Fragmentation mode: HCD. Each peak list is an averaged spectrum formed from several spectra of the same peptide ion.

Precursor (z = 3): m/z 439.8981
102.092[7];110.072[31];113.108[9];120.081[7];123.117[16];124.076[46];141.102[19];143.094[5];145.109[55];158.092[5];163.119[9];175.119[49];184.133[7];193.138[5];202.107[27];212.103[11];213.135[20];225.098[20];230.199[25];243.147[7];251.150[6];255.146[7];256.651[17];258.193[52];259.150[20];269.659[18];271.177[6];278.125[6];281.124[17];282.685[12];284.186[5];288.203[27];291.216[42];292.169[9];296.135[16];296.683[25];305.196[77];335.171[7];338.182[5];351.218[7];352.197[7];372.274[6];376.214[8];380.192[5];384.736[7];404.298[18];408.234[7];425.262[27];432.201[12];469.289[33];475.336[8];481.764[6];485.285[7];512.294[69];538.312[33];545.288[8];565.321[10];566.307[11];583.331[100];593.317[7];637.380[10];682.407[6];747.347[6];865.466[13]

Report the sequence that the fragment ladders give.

The precursor ion at m/z 439.8981 carries charge 3+, so its neutral mass is 1316.672 Da.

y ions read from the C-terminal end; the starting point is water plus a proton (19.018):
y1 175.119: +156.101 = R
y2 288.203: +113.084 = L/I
y3 425.262: +137.059 = H
y4 512.294: +87.032 = S
y5 583.331: +71.037 = A
Gap from the last y ion to MH+: 734.35 = an open gap

b series, read from the N-terminus, beginning at a proton (1.007):
b1 258.193: +257.186 = L/I with the terminal +144.10
b3 469.289: +211.096 = perhaps N + P (order unknown)

b 469.289 plus y 583.331 differs from the neutral mass plus two protons by 266.07 = perhaps C + Y (order unknown)

Putting the steps together: (+144.10)-L<gap 211.096><gap 266.07>ASHLR. This is not a full sequence. Any L could be I.

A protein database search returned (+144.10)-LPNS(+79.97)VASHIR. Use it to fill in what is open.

211.096 = PN (calculated 211.096)
266.07 = S(+79.97)V (calculated 266.067)
Its calculated mass is 1316.672 Da, and the precursor gives 1316.672.

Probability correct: 99%
Peaks accounted for:
imm. H	110.07
intact tag	145.11
y1-NH3	158.09
y1	175.12
internal-PN	212.10
y3++	213.14
internal-SH	225.10
a1	230.20
internal-HI	251.15
y4++	256.65
b1	258.19
y2-NH3	271.18
internal-ASH-H2O	278.13
y2	288.20
y5++	292.17
internal-ASH	296.14
internal-SHI	338.18
y7-H3PO4++	376.21
y3-NH3	408.23
y3	425.26
b3	469.29
y9-H3PO4++	481.76
y4	512.29
b4-H3PO4	538.31
y5-H2O	565.32
y5-NH3	566.31
y5	583.33
b5-H3PO4	637.38
y8-H3PO4	865.47